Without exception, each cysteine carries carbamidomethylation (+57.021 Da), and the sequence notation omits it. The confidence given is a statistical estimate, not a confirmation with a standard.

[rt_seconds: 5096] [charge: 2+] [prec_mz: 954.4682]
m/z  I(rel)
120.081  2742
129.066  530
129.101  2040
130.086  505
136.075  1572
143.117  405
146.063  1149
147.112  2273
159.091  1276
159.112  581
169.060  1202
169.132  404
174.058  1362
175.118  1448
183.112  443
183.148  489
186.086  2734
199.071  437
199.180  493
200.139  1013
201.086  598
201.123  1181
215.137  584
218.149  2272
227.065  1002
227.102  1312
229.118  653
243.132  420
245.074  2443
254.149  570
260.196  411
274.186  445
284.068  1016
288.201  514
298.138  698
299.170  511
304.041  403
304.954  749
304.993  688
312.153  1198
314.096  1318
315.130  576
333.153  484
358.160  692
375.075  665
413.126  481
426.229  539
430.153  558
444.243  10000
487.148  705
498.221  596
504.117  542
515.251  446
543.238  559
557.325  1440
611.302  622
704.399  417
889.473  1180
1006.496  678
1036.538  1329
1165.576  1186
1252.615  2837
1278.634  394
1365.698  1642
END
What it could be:
* GQEDLLSEFGQFLPEAK [0.99]
Monoisotopic mass: 1906.9313 Da | Mass error: -4.9 ppm | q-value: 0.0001 | From protein: Paired amphipathic helix protein Sin3b (Sin3b, Q62141) | Protein positions: 215-231 | Species: Mus musculus | Neutral mass: 1906.922 Da
Fragment annotation: y1 (147.11), y2 (218.15), y4 (444.24), y5 (557.33), y6 (704.40), y8 (889.47), y9 (1036.54), y10 (1165.58), y11 (1252.62), y12 (1365.70), b2 (186.09), b3 (315.13), b4 (430.15), b5 (543.24), y1-H2O (129.10), y1-NH3 (130.09), y2-H2O (200.14), y2-NH3 (201.12), y4-H2O (426.23), b2-NH3 (169.06), b4-NH3 (413.13), internal EA (201.09), internal ED-H2O (227.07), internal PE (227.10), internal DL (229.12), internal ED (245.07), internal PEA (298.14), internal FGQ (333.15), internal EDL (358.16), immonium F (120.08)

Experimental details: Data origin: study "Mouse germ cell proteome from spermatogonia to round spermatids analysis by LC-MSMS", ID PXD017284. The sample material stems from Mus musculus. Conditions of this sample: material: male germ cells; fraction: fraction 2. Proteins were subjected to digestion with trypsin. Tandem mass spectra were obtained on Q Exactive HF by means of HCD fragmentation.